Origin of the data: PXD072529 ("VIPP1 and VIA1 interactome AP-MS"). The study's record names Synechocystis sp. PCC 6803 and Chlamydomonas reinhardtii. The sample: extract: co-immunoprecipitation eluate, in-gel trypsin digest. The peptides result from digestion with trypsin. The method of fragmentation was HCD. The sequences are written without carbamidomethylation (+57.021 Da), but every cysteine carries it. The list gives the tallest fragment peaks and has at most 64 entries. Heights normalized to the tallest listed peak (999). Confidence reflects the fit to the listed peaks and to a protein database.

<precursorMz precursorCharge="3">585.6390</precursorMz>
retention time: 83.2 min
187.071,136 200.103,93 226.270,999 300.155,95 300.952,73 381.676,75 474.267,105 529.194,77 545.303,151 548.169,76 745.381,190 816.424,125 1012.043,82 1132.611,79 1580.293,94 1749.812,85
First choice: GELAAAQAQVAAEAEGLR, 90%
Modified residues: none | Elemental formula: C73H123N23O27 | Calculated mass: 1753.8959 Da | Share of listed intensity explained: 32% | Observed mass: 1753.895 Da
Peaks accounted for: 474.267 -> y4; 545.303 -> y5; 745.381 -> y7; 816.424 -> y8; 187.071 -> b2; 300.155 -> b3